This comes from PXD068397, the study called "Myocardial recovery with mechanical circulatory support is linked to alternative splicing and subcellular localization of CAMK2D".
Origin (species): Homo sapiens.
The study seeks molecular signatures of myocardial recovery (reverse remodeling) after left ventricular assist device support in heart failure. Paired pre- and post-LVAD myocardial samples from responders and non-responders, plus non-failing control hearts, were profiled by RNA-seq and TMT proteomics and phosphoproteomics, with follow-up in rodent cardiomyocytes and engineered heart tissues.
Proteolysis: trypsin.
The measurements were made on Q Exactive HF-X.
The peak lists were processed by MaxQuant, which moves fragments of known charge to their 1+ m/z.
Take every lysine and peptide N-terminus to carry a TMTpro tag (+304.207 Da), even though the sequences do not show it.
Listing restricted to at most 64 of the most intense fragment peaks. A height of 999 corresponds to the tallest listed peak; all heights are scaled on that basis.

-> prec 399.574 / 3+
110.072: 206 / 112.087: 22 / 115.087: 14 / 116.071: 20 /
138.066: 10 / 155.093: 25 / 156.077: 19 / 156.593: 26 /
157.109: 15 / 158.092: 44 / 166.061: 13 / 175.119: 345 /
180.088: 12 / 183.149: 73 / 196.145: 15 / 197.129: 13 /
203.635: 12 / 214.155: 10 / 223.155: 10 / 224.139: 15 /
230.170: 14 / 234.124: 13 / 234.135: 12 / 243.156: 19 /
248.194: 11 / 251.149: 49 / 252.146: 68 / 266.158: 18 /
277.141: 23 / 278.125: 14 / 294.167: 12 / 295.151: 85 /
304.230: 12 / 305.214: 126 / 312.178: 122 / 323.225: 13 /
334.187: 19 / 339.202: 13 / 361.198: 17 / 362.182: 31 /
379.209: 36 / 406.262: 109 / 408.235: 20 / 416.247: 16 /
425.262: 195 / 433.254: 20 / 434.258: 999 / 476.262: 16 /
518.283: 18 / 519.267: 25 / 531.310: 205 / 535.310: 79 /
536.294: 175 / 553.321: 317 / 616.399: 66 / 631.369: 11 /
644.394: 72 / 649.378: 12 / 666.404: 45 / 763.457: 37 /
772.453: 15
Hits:
- EPIQLHR: almost certain, 99%
Monoisotopic mass: 1195.6998 Da
Intensity explained: 84%
Bonds covered: 6 of 6
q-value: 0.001
Organism: Homo sapiens
Neutral mass: 1195.700 Da
Labelled peaks:
110.072: 206 (Imm-H) / 112.087: 22 (Imm-R-NH3) / 115.087: 14 (unassigned) / 116.071: 20 (unassigned) /
138.066: 10 (unassigned) / 155.093: 25 (unassigned) / 156.077: 19 (unassigned) / 156.593: 26 (y2++) /
157.109: 15 (y1-H2O) / 158.092: 44 (y1-NH3) / 166.061: 13 (unassigned) / 175.119: 345 (y1) /
180.088: 12 (unassigned) / 183.149: 73 (unassigned) / 196.145: 15 (unassigned) / 197.129: 13 (unassigned) /
203.635: 12 (unassigned) / 214.155: 10 (unassigned) / 223.155: 10 (int LH-CO) / 224.139: 15 (unassigned) /
230.170: 14 (unassigned) / 234.124: 13 (unassigned) / 234.135: 12 (unassigned) / 243.156: 19 (unassigned) /
248.194: 11 (unassigned) / 251.149: 49 (int LH) / 252.146: 68 (unassigned) / 266.158: 18 (unassigned) /
277.141: 23 (unassigned) / 278.125: 14 (unassigned) / 294.167: 12 (y2-H2O) / 295.151: 85 (y2-NH3) /
304.230: 12 (unassigned) / 305.214: 126 (cleaved tag) / 312.178: 122 (y2) / 323.225: 13 (unassigned) /
334.187: 19 (unassigned) / 339.202: 13 (int PIQ) / 361.198: 17 (unassigned) / 362.182: 31 (unassigned) /
379.209: 36 (int QLH) / 406.262: 109 (a1) / 408.235: 20 (y3-NH3) / 416.247: 16 (unassigned) /
425.262: 195 (y3) / 433.254: 20 (unassigned) / 434.258: 999 (b1) / 476.262: 16 (unassigned) /
518.283: 18 (unassigned) / 519.267: 25 (unassigned) / 531.310: 205 (b2) / 535.310: 79 (y4-H2O) /
536.294: 175 (y4-NH3) / 553.321: 317 (y4) / 616.399: 66 (a3) / 631.369: 11 (unassigned) /
644.394: 72 (b3) / 649.378: 12 (y5-NH3) / 666.404: 45 (y5) / 763.457: 37 (y6) /
772.453: 15 (b4)